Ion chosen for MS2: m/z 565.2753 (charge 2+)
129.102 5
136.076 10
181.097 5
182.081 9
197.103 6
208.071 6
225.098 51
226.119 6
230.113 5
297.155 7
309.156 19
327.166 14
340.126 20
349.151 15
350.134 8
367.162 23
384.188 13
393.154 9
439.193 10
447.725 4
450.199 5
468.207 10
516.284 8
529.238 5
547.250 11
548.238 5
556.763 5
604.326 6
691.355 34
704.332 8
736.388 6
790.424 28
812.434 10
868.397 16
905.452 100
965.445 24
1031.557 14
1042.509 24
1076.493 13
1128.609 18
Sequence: SHDVSLANRM [99%]
Molecular formula: C45H76N16O16S | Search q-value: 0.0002 | Taxon: Homo sapiens | Precursor neutral mass: 1128.536 Da | Order not fixed by the main ion series: L6-M10
Peak labels: 905.452 is y8, 225.098 is b2, 691.355 is y6, 790.424 is y7, 1042.509 is y9, 340.126 is b3, 439.193 is b4, 197.103 is a2, 604.326 is y5, 556.763 is precursor-NH3++

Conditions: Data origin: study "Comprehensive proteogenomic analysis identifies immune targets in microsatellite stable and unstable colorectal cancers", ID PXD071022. The sample is from Homo sapiens. Sample details: material: primary tumor tissue (colon); clinical group: colorectal adenocarcinoma; extract: HLA class I peptides (W6/32 immunoprecipitation). Data were acquired on peptides that had not been treated with a protease. Analysis was carried out on Orbitrap Ascend.